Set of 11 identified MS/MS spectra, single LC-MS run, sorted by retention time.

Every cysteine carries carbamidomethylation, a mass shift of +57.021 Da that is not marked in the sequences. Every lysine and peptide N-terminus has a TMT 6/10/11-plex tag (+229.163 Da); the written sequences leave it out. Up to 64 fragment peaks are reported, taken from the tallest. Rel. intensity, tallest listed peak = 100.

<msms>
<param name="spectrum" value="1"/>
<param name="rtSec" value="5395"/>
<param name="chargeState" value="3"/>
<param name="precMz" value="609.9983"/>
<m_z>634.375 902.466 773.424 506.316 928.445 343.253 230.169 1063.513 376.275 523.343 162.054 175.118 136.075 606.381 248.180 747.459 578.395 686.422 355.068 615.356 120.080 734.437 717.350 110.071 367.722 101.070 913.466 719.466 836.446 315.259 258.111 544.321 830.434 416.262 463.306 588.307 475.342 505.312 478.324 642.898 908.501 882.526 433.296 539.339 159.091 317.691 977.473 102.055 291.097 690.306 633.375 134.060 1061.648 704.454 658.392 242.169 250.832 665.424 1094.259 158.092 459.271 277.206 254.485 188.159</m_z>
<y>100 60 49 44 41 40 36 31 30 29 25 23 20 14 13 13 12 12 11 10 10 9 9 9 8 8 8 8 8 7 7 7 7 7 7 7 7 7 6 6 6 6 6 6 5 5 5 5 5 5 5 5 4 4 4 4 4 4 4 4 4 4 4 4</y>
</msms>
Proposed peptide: LPPQSVM[+15.9949]IEEVNAR 90%
Calculated mass: 1826.9763 Da
Matched intensity: 20%
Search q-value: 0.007
Organism: Felis catus
Order not shown by the fragments: P2-Q4, S5-V6, V11-A13
Fragment annotation: 175.118 is y1 | 459.271 is y4 | 588.307 is y5 | 717.350 is y6 | 830.434 is y7 | 977.473 is y8 | 343.253 is b1 | 665.424 is b4 | 158.092 is y1-NH3 | 913.466 is y8-CH4SO | 734.437 is b5-H2O | 315.259 is a1 | 101.070 is imm. Q | 102.055 is imm. E | 230.169 is tag ion

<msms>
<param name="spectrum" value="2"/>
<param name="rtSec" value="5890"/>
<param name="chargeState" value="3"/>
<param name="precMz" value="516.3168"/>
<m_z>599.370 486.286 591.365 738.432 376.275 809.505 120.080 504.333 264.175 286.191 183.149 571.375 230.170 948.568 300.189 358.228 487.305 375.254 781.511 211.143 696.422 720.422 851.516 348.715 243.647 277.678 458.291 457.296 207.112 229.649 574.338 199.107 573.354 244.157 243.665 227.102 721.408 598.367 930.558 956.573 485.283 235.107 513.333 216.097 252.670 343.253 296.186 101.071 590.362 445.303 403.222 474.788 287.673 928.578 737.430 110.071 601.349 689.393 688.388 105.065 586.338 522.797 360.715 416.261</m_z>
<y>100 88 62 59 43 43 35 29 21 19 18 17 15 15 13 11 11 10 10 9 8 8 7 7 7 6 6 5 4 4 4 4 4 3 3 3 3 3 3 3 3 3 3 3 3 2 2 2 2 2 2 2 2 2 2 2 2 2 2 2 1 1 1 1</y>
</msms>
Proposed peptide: QQIPIFSQK 99%
Calculated mass: 1545.9285 Da
Matched intensity: 83%
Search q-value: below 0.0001
Organism: Felis catus
Order not shown by the fragments: none
Fragment annotation: 376.275 is y1 | 504.333 is y2 | 252.670 is y2++ | 591.365 is y3 | 296.186 is y3++ | 738.432 is y4 | 851.516 is y5 | 948.568 is y6 | 474.788 is y6++ | 358.228 is b1 | 486.286 is b2 | 599.370 is b3 | 696.422 is b4 | 809.505 is b5 | 956.573 is b6 | 487.305 is y2-NH3 | 244.157 is y2-NH3++ | 573.354 is y3-H2O | 574.338 is y3-NH3 | 287.673 is y3-NH3++ | 720.422 is y4-H2O | 721.408 is y4-NH3 | 360.715 is y4-H2O++ | 930.558 is y6-H2O | 458.291 is a2 | 571.375 is a3 | 781.511 is a5 | 928.578 is a6 | 183.149 is int IP-CO | 207.112 is int FS-CO | 211.143 is int IP | 216.097 is int SQ | 235.107 is int FS | 101.071 is imm. Q | 120.080 is imm. F | 230.170 is tag ion

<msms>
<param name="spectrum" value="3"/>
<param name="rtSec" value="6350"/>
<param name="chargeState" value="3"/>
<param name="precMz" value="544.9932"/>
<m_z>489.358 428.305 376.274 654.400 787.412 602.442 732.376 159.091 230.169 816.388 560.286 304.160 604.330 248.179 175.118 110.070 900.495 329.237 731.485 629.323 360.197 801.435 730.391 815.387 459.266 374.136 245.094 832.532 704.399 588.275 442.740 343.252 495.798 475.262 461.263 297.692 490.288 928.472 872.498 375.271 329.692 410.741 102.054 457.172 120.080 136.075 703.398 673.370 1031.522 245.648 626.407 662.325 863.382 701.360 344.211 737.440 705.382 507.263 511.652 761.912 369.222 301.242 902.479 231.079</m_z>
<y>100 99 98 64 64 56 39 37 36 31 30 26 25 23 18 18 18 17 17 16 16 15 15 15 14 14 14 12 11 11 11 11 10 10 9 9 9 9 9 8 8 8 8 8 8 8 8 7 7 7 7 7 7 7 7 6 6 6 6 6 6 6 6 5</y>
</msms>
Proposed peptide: VVPEM[+15.9949]TELLK 99%
Calculated mass: 1631.9574 Da
Matched intensity: 47%
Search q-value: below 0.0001
Organism: Felis catus
Order not shown by the fragments: P3-E4
Fragment annotation: 376.274 is y1 | 489.358 is y2 | 602.442 is y3 | 731.485 is y4 | 832.532 is y5 | 490.288 is y6++ | 329.237 is b1 | 428.305 is b2 | 654.400 is b4 | 801.435 is b5 | 902.479 is b6 | 1031.522 is b7 | 737.440 is b5-CH4SO | 301.242 is a1 | 626.407 is a4 | 374.136 is int PEM[+15.9949] | 102.054 is imm. E | 230.169 is tag ion

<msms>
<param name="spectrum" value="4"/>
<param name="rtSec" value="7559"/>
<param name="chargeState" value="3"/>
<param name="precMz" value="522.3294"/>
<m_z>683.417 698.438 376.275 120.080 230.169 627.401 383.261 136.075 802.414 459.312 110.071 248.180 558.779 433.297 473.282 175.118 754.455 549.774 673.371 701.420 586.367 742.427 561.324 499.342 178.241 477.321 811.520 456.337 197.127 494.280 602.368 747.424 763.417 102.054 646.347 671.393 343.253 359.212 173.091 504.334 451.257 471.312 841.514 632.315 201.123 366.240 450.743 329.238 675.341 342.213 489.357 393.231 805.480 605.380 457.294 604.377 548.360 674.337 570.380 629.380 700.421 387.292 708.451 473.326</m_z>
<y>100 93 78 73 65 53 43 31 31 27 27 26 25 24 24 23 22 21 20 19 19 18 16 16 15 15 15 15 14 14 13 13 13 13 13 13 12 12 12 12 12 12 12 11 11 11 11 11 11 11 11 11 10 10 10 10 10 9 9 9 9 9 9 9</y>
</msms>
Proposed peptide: VVAAGALAPLGQLR 99%
Calculated mass: 1563.9664 Da
Matched intensity: 34%
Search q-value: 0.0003
Organism: Felis catus
Order not shown by the fragments: V2-A3, G11-L13
Fragment annotation: 175.118 is y1 | 473.282 is y4 | 586.367 is y5 | 683.417 is y6 | 342.213 is y6++ | 754.455 is y7 | 329.238 is b1 | 499.342 is b3 | 570.380 is b4 | 627.401 is b5 | 698.438 is b6 | 811.520 is b7 | 230.169 is tag ion

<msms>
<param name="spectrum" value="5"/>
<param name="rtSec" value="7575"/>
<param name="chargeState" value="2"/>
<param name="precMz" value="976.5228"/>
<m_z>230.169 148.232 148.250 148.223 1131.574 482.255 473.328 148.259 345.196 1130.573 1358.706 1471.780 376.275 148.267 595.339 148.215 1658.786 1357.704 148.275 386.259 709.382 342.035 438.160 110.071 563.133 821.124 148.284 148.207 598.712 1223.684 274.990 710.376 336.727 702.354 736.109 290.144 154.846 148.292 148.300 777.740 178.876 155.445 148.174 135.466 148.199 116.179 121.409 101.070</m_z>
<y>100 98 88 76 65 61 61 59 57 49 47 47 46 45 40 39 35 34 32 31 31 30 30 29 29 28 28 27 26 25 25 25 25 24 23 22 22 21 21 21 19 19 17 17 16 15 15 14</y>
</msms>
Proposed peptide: DHINLPGFCGLNPLR 90%
Calculated mass: 1951.0301 Da
Matched intensity: 29%
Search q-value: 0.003
Organism: Felis catus
Order not shown by the fragments: P6-R15
Fragment annotation: 1130.573 is y10 | 1357.704 is y12 | 345.196 is b1 | 482.255 is b2 | 595.339 is b3 | 709.382 is b4 | 110.071 is imm. H | 230.169 is tag ion | 1131.574 is y10 iso1 | 1358.706 is y12 iso1

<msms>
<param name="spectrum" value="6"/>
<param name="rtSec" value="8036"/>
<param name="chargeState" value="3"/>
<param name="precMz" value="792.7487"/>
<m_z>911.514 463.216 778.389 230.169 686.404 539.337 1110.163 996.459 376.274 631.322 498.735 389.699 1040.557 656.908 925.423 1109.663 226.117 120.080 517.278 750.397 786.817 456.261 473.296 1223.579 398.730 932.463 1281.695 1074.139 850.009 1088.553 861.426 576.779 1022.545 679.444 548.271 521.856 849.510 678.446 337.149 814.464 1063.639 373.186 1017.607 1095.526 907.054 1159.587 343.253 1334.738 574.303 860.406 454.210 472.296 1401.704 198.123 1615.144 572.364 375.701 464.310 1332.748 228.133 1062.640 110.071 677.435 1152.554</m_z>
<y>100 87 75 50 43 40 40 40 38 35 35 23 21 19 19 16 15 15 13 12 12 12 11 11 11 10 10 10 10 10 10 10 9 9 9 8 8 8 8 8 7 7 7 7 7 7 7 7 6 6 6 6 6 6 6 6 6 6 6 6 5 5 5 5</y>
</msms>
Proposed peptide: TADGGFM[+15.9949]AVGAIEPQFYK 99%
Calculated mass: 2375.2237 Da
Matched intensity: 59%
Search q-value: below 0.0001
Organism: Felis catus
Order not shown by the fragments: T1-D3
Fragment annotation: 376.274 is y1 | 539.337 is y2 | 686.404 is y3 | 814.464 is y4 | 911.514 is y5 | 456.261 is y5++ | 1040.557 is y6 | 1281.695 is y9 | 517.278 is b3 | 574.303 is b4 | 631.322 is b5 | 778.389 is b6 | 925.423 is b7 | 996.459 is b8 | 1095.526 is b9 | 1152.554 is b10 | 1223.579 is b11 | 1022.545 is y6-H2O | 861.426 is b7-CH4SO | 932.463 is b8-CH4SO | 1088.553 is b10-CH4SO | 1159.587 is b11-CH4SO | 750.397 is a6 | 198.123 is int PQ-CO | 226.117 is int PQ | 228.133 is int AVG | 373.186 is int PQF | 120.080 is imm. F | 230.169 is tag ion

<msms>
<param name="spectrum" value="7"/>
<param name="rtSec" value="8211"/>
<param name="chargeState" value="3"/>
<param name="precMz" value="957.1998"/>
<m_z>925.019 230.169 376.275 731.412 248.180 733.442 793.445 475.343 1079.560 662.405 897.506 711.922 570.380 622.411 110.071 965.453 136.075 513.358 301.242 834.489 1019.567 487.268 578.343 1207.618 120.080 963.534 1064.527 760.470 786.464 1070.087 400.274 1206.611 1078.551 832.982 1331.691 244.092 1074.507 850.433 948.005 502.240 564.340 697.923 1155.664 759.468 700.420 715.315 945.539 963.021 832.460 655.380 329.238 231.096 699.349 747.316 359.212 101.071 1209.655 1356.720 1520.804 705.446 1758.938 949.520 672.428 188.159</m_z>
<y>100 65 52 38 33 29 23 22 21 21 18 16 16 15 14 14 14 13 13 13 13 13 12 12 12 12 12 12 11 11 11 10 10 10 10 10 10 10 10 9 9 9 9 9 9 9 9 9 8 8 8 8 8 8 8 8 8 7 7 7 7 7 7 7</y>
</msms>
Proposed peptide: EQPDVKPGILEEMLTPEEK 99%
Calculated mass: 2868.5763 Da
Matched intensity: 33%
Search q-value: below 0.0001
Organism: Felis catus
Order not shown by the fragments: P3-D4, V5-K6, P7-G8, L10-E11, P16-E18
Fragment annotation: 376.275 is y1 | 731.412 is y4 | 832.460 is y5 | 945.539 is y6 | 359.212 is b1 | 487.268 is b2 | 699.349 is b4 | 1155.664 is b6 | 578.343 is b6++ | 655.380 is b8++ | 711.922 is b9++ | 832.982 is b11++ | 897.506 is b12++ | 963.021 is b13++ | 1019.567 is b14++ | 1070.087 is b15++ | 101.071 is imm. Q | 230.169 is tag ion

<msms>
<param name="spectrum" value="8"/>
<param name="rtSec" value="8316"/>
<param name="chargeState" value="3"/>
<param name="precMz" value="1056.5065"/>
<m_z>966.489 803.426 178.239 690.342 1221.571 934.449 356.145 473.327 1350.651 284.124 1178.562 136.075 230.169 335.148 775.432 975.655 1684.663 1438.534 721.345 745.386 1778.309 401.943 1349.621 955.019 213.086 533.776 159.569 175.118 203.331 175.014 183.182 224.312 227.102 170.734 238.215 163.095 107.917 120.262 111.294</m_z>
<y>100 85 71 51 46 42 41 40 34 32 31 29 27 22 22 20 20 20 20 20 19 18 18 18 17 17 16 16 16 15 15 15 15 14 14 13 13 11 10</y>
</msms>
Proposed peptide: NMNTLYPDATPEELQATDNVCIICR 90%
Calculated mass: 3166.4936 Da
Matched intensity: 61%
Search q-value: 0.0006
Organism: Felis catus
Order not shown by the fragments: N1-T4, P7-D8, A9-T10, P11-L14, A16-D18, N19-V20, C21-I23
Fragment annotation: 175.118 is y1 | 335.148 is y2 | 721.345 is y5 | 934.449 is y7 | 1221.571 is y10 | 1349.621 is y11 | 690.342 is b4 | 803.426 is b5 | 966.489 is b6 | 1178.562 is b8 | 1350.651 is b10 | 775.432 is a5 | 213.086 is int PD | 227.102 is int PE | 284.124 is int PDA | 356.145 is int PEE | 136.075 is imm. Y | 230.169 is tag ion

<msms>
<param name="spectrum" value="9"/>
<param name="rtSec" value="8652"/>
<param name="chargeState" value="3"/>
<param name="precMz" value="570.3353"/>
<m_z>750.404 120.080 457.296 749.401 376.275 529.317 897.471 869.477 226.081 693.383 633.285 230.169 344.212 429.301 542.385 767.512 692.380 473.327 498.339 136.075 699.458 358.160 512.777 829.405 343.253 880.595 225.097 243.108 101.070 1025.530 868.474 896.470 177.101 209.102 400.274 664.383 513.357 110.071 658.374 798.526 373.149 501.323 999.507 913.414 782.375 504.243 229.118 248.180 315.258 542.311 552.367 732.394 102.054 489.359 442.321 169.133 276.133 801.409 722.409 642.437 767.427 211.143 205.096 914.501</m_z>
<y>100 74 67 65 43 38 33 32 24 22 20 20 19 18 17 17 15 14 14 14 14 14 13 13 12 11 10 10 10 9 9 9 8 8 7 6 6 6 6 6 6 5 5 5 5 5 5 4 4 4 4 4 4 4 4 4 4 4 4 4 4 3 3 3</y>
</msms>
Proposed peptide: NCEPVIGLVPILR 90%
Calculated mass: 1707.9909 Da
Matched intensity: 14%
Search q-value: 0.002
Organism: Felis catus
Order not shown by the fragments: P4-V5, L8-V9, P10-R13
Fragment annotation: 498.339 is y4 | 767.512 is y7 | 880.595 is y8 | 344.212 is b1 | 504.243 is b2 | 633.285 is b3 | 829.405 is b5 | 999.507 is b7 | 801.409 is a5 | 102.054 is imm. E | 230.169 is tag ion

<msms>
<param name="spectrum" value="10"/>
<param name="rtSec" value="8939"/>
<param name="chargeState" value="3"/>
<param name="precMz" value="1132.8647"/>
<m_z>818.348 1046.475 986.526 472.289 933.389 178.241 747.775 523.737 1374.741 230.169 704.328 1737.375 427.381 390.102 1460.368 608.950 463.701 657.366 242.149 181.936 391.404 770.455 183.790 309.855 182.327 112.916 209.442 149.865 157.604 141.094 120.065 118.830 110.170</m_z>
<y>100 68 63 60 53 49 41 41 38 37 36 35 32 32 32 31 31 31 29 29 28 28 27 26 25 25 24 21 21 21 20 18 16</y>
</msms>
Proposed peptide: ECGQDNICDSNLQMQAAFVSELGQPLSR 90%
Calculated mass: 3395.5747 Da
Matched intensity: 35%
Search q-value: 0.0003
Organism: Felis catus
Order not shown by the fragments: E1-Q4, D5-N6, C8-Q15, A16-V19, S20-E21, G23-Q24, P25-R28
Fragment annotation: 472.289 is y4 | 657.366 is y6 | 770.455 is y7 | 986.526 is y9 | 1374.741 is y13 | 704.328 is b4 | 933.389 is b6 | 1046.475 is b7 | 230.169 is tag ion

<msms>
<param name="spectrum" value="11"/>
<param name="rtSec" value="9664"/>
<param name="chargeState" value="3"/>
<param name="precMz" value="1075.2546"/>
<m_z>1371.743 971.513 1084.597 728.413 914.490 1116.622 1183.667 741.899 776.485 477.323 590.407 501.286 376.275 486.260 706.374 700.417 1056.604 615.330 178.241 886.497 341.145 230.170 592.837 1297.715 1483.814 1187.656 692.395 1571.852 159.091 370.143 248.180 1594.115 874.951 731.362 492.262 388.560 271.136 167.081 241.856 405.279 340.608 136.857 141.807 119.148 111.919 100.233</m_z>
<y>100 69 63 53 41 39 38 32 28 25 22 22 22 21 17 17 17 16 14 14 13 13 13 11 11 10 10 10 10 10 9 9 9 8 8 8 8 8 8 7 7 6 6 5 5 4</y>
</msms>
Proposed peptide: VGDGGLWGLVNNAGISIPSAPNEWLTK 99%
Calculated mass: 3222.7443 Da
Matched intensity: 73%
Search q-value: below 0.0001
Organism: Felis catus
Order not shown by the fragments: V1-D3, N12-I15, S16-I17, P18-S19, P21-E23
Fragment annotation: 376.275 is y1 | 477.323 is y2 | 590.407 is y3 | 776.485 is y4 | 1116.622 is y7 | 1187.656 is y8 | 1371.743 is y10 | 1571.852 is y12 | 501.286 is b3 | 615.330 is b5 | 728.413 is b6 | 914.490 is b7 | 971.513 is b8 | 1084.597 is b9 | 1183.667 is b10 | 1297.715 is b11 | 700.417 is a6 | 886.497 is a7 | 1056.604 is a9 | 341.145 is int PNE | 159.091 is imm. W | 230.170 is tag ion

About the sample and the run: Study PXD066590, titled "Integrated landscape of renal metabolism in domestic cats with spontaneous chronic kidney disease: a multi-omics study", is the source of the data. Sample organism: Felis catus. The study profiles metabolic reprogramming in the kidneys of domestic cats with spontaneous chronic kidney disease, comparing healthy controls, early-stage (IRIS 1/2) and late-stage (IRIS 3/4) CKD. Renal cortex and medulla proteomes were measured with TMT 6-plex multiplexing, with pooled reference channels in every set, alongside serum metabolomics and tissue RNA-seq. Recorded for this sample: material: kidney cortex. The peptides come from proteins digested with trypsin. The instrument used was Orbitrap Fusion Lumos.